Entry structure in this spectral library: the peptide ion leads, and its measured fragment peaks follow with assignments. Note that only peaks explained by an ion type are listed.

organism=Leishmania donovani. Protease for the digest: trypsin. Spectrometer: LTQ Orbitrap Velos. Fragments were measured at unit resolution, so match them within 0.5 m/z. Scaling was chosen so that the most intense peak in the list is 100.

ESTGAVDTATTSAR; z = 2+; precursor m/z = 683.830
- 229.1 <5> "y2-NH3"
- 246.1 <3> "y2"
- 333.3 <3> "y3"
- 357.2 <14> "b4-H2O"
- 428.1 <21> "b5-H2O"
- 434.2 <17> "y4"
- 446.2 <12> "b5"
- 497.2 <9> "y10++"
- 527.2 <22> "b6-H2O"
- 535.1 <10> "y5"
- 536.3 <4> "y5 M+1"
- 567.0 <11> "y12-H2O++"
- 606.3 <3> "y6"
- 642.2 <4> "b7-H2O"
- 689.3 <3> "y7-H2O"
- 707.4 <35> "y7"
- 761.3 <5> "b8"
- 822.4 <100> "y8"
- 832.4 <7> "b9"
- 921.5 <62> "y9"
- 992.5 <10> "y10"
- 1016.5 <4> "b11-H2O"
- 1049.5 <6> "y11"
Conf.: 99%